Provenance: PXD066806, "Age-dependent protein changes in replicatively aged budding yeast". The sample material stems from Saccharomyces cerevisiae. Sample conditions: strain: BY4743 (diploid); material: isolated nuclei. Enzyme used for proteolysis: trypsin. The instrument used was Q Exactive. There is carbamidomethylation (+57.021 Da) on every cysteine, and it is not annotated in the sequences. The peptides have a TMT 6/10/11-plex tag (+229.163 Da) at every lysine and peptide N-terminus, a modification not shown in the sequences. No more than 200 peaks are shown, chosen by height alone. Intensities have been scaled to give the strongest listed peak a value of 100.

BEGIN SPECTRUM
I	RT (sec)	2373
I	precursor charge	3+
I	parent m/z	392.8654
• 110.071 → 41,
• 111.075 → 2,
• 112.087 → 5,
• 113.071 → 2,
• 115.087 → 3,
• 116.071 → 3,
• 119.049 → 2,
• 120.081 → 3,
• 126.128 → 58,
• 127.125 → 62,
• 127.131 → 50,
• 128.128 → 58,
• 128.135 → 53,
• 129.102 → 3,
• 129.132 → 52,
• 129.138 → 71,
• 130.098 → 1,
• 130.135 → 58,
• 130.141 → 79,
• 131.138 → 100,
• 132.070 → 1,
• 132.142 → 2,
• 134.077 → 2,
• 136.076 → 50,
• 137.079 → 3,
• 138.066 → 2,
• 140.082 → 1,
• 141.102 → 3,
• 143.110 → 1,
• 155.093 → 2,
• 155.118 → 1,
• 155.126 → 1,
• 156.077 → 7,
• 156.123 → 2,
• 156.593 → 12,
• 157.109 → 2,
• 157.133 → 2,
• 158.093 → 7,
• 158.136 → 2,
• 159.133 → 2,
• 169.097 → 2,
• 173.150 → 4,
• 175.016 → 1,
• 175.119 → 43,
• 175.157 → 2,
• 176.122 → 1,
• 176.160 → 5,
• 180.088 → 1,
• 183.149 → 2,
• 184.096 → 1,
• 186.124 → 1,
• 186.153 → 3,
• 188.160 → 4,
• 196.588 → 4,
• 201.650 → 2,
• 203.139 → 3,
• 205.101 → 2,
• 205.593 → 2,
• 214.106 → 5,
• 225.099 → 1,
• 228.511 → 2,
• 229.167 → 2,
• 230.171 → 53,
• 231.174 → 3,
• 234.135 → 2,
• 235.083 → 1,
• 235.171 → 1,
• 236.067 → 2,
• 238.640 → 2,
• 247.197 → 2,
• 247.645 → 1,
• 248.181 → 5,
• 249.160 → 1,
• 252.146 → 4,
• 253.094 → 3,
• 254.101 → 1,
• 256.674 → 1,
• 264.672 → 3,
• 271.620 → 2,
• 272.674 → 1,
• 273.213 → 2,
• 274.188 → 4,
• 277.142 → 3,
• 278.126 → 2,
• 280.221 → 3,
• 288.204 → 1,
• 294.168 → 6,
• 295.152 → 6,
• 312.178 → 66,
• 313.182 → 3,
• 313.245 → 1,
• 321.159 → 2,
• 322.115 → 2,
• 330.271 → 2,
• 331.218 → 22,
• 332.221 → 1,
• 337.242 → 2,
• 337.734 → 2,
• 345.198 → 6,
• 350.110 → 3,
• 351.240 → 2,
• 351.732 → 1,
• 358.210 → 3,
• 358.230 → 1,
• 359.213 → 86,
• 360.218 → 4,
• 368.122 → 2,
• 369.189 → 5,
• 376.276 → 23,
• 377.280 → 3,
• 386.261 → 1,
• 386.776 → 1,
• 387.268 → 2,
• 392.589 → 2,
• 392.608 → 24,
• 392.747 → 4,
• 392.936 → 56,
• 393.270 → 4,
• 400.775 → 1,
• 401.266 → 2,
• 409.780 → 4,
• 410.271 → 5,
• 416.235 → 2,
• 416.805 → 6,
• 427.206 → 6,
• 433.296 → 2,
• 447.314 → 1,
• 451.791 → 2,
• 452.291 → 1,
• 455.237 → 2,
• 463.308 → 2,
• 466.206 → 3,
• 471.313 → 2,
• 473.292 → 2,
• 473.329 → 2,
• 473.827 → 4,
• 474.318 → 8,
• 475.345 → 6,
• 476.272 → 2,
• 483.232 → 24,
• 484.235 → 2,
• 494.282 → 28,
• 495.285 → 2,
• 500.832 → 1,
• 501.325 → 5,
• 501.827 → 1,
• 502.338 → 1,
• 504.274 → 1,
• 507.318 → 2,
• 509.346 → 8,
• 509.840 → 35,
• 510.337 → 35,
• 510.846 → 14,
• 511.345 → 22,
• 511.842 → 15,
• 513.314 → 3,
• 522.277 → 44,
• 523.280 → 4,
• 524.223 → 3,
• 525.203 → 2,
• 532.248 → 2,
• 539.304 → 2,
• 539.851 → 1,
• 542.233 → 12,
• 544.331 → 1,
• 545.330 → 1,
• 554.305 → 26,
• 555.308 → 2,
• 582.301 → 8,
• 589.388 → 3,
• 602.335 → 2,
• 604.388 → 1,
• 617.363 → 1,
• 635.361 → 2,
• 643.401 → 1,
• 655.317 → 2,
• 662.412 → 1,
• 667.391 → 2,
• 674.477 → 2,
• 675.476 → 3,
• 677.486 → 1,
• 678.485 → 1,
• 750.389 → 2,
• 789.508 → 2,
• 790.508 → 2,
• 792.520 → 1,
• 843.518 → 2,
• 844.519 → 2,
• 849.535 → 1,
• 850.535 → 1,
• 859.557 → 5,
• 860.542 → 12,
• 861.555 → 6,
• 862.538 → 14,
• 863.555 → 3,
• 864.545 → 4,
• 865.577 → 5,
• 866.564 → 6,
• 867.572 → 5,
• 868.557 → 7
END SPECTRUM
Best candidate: EYIDDHR - 0.98
Modifications: only the fixed ones
Calculated monoisotopic mass: 1175.5774 Da
Error: -2.6 ppm
Explained intensity: 65%
Bond coverage: 6 of 6
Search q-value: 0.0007
Precursor neutral mass: 1175.574 Da
Peptide ends: one end was not made by the enzyme
Order not fixed by the main ion series: none
Explained peaks:
y1 +R	175.119
y2 +H	312.178
y2²⁺	156.593
y3 +D	427.206
y3²⁺	214.106
y4 +D	542.233
y4²⁺	271.620
y5 +I	655.317
b1 +E	359.213
b2 +Y	522.277
b3 +I	635.361
b4 +D	750.389
y1-H2O	157.109
y1-NH3	158.093
y2-H2O	294.168
y2-NH3	295.152
y3-H2O²⁺	205.101
y3-NH3²⁺	205.593
y4-H2O	524.223
y4-NH3	525.203
a1	331.218
a2	494.282
internal-DH-CO	225.099
internal-DH	253.094
internal-DDH	368.122
imm. H	110.071
imm. R-NH3	112.087
imm. Y	136.076
whole tag	230.171
reporter ion	126.128
reporter ion	127.125
reporter ion	127.131
reporter ion	128.128
reporter ion	128.135
reporter ion	129.132
reporter ion	129.138
reporter ion	130.135
reporter ion	130.141
reporter ion	131.138
imm. H 13C	111.075
reporter ion 13C	132.142
imm. Y 13C	137.079
y1 13C	176.122
whole tag 13C	231.174
y2 13C	313.182
a1 13C	332.221
b1 13C	360.218
a2 13C	495.285
b2 13C	523.280